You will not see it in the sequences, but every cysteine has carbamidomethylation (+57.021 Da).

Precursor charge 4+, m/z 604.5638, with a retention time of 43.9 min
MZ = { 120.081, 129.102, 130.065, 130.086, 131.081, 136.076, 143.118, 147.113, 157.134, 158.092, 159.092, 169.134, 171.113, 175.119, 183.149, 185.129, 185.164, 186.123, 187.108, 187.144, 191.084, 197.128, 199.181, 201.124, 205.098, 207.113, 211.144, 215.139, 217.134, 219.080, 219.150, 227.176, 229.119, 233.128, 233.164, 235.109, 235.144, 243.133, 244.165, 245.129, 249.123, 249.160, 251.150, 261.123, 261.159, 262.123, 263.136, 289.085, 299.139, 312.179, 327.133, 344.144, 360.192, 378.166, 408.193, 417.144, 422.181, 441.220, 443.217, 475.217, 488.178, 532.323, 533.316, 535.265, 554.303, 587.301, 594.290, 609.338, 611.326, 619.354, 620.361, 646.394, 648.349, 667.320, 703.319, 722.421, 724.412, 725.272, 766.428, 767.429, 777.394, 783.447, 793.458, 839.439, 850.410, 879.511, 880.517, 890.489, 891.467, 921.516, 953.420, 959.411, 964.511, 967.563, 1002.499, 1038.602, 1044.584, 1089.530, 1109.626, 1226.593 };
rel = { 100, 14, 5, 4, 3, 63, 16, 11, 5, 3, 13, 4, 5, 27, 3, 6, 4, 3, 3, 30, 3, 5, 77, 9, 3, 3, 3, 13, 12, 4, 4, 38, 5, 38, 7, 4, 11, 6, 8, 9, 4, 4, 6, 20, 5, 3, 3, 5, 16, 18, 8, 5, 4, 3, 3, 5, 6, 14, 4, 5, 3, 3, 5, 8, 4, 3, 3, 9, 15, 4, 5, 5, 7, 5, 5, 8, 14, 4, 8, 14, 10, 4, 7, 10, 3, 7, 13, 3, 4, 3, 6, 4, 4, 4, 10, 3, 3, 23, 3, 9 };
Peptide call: LIFPYVDLDLHSYDLGIEHR [99%]
Chemical formula: C113H167N27O32
Intensity explained: 61%
Backbone bonds with an ion: 11 of 19
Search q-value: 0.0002
Taxon: Gallus gallus
Precursor neutral mass: 2414.226 Da
Order taken from the database: F3-L10
Explained peaks: y1 at 175.12, y2 at 312.18, y3 at 441.22, y4 at 554.30, y5 at 611.33, y6 at 724.41, y7 at 839.44, y8 at 1002.50, y9 at 1089.53, y10 at 1226.59, b2 at 227.18, y1-NH3 at 158.09, a2 at 199.18, internal LG-CO at 143.12, internal LG at 171.11, internal DL-CO at 201.12, internal IE-CO at 215.14, internal FP-CO at 217.13, internal DL at 229.12, internal PY-CO at 233.13, internal IF-CO at 233.16, internal IE at 243.13, internal FP at 245.13, internal LH at 251.15, internal PY at 261.12, internal IF at 261.16, internal DLD at 344.14, internal PYV at 360.19, internal YVD at 378.17, internal FPY at 408.19, internal VDLD at 443.22, internal PYVD at 475.22, imm(F) at 120.08, imm(Y) at 136.08

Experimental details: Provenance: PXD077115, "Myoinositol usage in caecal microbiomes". The analysed material came from Gallus gallus. The study asks how gut bacteria of laying hens use myo-inositol, using anaerobic enrichment cultures from ileal and caecal digesta of three hens grown in minimal medium without myo-inositol, with unlabelled myo-inositol or with 13C-labelled myo-inositol. Cultures were sampled over a 36 h time course for metaproteomics with protein stable-isotope probing and 13C-NMR metabolomics. The digesting enzyme was trypsin. Fragmentation by HCD; spectra measured on Q Exactive HF.